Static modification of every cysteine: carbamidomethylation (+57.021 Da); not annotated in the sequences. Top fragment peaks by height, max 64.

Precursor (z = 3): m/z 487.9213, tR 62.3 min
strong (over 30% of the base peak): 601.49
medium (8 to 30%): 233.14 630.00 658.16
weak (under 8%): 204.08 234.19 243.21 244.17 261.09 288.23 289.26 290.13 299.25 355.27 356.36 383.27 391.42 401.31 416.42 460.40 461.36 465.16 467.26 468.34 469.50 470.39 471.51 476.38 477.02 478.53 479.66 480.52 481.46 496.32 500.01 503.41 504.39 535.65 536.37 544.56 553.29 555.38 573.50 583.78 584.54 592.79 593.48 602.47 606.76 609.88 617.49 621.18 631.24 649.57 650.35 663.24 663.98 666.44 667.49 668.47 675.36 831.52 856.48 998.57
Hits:
1. FLNQQYIHVDGK, probability 99%
Error: +0.6 ppm | Matched intensity: 56% | Cleavages seen: 4 of 11 | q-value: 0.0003 | Protein match: 3D-(3,5/4)-trihydroxycyclohexane-1,2-dione hydrolase (iolD, P42415) | Observed mass: 1460.742 Da | Stretches of unproven order: F1-L2, N3-Q5, Y6-I7, H8-D10, G11-K12
Peaks accounted for:
y10^2	601.49
b10^2	630.00
a2	233.14
y11^2 or b11^2	658.16
b2	261.09
y2	204.08
y5	555.38
y7^2	416.42

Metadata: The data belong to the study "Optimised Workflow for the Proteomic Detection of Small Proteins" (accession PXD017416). Taxon: Bacillus subtilis subsp. subtilis str. 168. Conditions of this sample: strain: 168 trp+; material: cells; extract: trypsin digest; method: LTQ Orbitrap Elite, CID. The proteins had been digested by trypsin. Tandem mass spectra were obtained by CID. Low-resolution MS/MS; allow 0.5 m/z on fragment masses.